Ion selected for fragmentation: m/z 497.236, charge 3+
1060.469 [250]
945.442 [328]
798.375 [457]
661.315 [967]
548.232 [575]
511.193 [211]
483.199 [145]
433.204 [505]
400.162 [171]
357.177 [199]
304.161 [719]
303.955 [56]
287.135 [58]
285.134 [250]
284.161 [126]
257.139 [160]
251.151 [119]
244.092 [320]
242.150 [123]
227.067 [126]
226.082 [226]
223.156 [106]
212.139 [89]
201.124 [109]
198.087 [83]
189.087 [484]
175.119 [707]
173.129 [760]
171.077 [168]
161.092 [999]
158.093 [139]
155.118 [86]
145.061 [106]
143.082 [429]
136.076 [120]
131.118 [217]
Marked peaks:
| m/z | ion |
|---|---|
| 175.119 | y1 |
| 304.161 | y2 |
| 433.204 | y3 |
| 548.232 | y4 |
| 661.315 | y5 |
| 798.375 | y6 |
| 945.442 | y7 |
| 1060.469 | y8 |
| 189.087 | b2 |
| 158.093 | y1-NH3 |
| 287.135 | y2-NH3 |
| 171.077 | b2-H2O |
| 284.161 | b3-H2O |
| 161.092 | a2 |
| 173.129 | int(SL-CO) |
| 201.124 | int(SL) |
| 223.156 | int(HL-CO) |
| 242.150 | int(LQ) |
| 244.092 | int(QD) |
| 251.151 | int(HL) |
| 257.139 | int(FH-CO) |
| 285.134 | int(FH) |
| 357.177 | int(LQD) |
| 400.162 | int(DFH) |
What it could be:
1. TSLQDFHLDEER: 0.99
Modified residues: none; Chemical formula: C63H96N18O24; Monoisotopic mass: 1488.6845 Da; Share of listed intensity explained: 82%; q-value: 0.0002

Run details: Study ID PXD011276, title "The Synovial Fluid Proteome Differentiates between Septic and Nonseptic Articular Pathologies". The sample analysed here came from Equus caballus. Sample conditions: material: synovial fluid; health: osteoarthritis; extract: ProteoMiner low-abundance protein enrichment, on-bead tryptic digest. Digest: trypsin. Acquired on Q Exactive.